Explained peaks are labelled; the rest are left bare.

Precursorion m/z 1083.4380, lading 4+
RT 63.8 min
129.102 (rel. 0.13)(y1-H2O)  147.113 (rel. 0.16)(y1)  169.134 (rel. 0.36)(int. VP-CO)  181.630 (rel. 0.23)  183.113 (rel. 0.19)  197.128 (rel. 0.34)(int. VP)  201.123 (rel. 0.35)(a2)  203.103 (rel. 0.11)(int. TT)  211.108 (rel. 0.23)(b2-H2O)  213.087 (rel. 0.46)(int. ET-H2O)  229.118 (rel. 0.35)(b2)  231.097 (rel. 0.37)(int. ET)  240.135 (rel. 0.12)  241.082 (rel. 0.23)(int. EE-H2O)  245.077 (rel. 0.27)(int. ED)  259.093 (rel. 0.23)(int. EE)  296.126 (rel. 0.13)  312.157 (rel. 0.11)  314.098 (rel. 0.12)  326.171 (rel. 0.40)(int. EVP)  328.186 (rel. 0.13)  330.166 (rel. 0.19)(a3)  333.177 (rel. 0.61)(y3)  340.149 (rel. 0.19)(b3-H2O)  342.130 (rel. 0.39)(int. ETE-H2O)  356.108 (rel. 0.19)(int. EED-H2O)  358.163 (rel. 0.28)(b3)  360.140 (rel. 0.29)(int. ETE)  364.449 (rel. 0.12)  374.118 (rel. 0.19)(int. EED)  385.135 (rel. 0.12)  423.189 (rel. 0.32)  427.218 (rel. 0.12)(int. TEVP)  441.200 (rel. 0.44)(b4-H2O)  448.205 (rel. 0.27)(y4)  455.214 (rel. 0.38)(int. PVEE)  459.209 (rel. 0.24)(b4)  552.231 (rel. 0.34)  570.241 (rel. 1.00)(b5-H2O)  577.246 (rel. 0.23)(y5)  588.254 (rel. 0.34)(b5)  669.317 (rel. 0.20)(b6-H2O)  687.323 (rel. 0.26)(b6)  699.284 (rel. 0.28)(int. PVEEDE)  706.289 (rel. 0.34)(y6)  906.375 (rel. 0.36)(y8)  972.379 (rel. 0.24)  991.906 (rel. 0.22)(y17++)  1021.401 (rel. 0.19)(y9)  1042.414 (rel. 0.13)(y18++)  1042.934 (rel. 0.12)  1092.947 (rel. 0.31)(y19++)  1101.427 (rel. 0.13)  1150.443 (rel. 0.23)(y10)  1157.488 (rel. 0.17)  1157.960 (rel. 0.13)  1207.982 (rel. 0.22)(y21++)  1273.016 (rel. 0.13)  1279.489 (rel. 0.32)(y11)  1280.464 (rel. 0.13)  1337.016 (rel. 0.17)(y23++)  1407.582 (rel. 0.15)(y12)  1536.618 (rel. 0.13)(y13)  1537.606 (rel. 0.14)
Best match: EVETEVPVEEDESADEETETTSTEEEKEEDAEEEDGEK (very high, 99%)
Chemical formula: C172H264N40O90
Calculated mass: 4329.7311 Da
Share of listed intensity explained: 80%
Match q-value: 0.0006
Residues the ladder does not order: E1-V2, P7-D15, T18-E19, S22-E25, A31-E32, G36-E37

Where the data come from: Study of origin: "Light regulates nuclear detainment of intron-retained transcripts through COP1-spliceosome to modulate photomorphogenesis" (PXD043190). Sample from Arabidopsis thaliana. Sample conditions: genotype: DCS1 overexpression (YFP tag); treatment: immunoprecipitation bait DCS1 (YFP tag). Protease: trypsin. Note that the data were acquired on Orbitrap Fusion with HCD fragmentation.